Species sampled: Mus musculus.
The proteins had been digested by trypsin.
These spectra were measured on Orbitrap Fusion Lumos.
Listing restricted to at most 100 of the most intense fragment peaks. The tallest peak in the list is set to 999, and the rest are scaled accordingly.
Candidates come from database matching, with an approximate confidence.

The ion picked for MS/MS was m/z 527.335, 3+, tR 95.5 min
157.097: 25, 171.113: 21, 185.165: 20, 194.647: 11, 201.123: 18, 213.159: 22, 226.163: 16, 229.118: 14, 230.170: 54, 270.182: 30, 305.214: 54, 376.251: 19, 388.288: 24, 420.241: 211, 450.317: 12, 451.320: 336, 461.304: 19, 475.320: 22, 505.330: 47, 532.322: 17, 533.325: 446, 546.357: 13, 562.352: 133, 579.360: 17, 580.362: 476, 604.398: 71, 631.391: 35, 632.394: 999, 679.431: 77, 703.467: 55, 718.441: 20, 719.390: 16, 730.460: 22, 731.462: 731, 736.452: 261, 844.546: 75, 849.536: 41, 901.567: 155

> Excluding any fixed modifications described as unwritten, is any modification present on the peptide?
Yep: a TMTpro tag on the N-terminus and a TMTpro tag on K9.

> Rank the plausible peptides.
(tmtpro)-DIVVLGVEK(tmtpro)
Est. probability: 99%
Could also be: n/a

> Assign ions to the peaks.
451.320: y1 | 226.163: y1^2 | 580.362: y2 | 679.431: y3 | 736.452: y4 | 849.536: y5 | 420.241: b1 | 533.325: b2 | 632.394: b3 | 731.462: b4 | 844.546: b5 | 901.567: b6 | 562.352: y2-18 | 718.441: y4-18 | 505.330: a2 | 604.398: a3 | 703.467: a4 | 157.097: internal GV | 171.113: internal LG | 185.165: internal IV-28 | 201.123: internal VE-28 | 213.159: internal IV | 229.118: internal VE | 270.182: internal VLG | 305.214: cleaved tag

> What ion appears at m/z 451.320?
What appears at m/z 451.320 is y1, namely the last residue (K), charge 1+.

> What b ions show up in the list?
b1, b2, b3, b4, b5 and b6.

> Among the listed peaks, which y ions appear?
y1, y2, y3, y4 and y5.